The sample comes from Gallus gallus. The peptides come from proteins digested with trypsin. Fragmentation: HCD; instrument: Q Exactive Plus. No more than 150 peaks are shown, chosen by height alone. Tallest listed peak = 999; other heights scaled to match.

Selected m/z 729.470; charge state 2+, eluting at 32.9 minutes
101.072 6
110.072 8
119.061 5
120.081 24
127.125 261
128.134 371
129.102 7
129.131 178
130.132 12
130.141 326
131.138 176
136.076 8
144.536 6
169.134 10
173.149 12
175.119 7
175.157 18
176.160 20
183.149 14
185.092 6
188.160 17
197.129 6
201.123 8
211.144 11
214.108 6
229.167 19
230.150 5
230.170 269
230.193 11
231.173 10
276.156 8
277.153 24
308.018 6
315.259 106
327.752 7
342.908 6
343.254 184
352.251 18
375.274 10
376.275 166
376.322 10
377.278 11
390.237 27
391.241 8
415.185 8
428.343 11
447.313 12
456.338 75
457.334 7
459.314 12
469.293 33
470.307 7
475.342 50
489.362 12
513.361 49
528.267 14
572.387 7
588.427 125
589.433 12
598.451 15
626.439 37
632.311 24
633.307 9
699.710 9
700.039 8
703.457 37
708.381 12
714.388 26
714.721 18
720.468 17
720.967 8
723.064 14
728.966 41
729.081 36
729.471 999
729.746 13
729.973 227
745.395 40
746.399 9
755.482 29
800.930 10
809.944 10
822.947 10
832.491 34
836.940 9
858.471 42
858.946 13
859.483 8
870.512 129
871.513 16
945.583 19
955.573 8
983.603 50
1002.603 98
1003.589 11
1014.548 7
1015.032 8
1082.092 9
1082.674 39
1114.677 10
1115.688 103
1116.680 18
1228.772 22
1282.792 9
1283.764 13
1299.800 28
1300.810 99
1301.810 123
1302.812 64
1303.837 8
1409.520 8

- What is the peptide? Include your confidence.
  [+229.1629]-IIGLEDLVK[+229.1629]
How sure: high
Other possibilities: nothing close

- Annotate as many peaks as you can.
  127.13 -> reporter ion; 128.13 -> reporter ion; 129.13 -> reporter ion; 130.13 -> reporter ion; 130.14 -> reporter ion; 131.14 -> reporter ion; 230.17 -> cleaved tag; 231.17 -> cleaved tag isotope; 315.26 -> a1+; 343.25 -> b1+; 376.28 -> y1+; 377.28 -> y1+ isotope; 415.19 -> internal GLED; 428.34 -> a2+; 456.34 -> b2+; 457.33 -> y2-H2O+; 475.34 -> y2+; 513.36 -> b3+; 588.43 -> y3+; 589.43 -> y3+ isotope; 598.45 -> a4+; 626.44 -> b4+; 703.46 -> y4+; 720.47 -> prec-H2O++; 720.97 -> prec-H2O++ isotope; 729.47 -> prec++; 729.97 -> prec++ isotope; 755.48 -> b5+; 832.49 -> y5+; 870.51 -> b6+; 871.51 -> b6+ isotope; 945.58 -> y6+; 983.60 -> b7+; 1002.60 -> y7+; 1082.67 -> b8+; 1115.69 -> y8+

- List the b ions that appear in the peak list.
  b1, b2, b3, b4, b5, b6, b7 and b8.

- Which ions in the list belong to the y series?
  y1, y2, y3, y4, y5, y6, y7 and y8.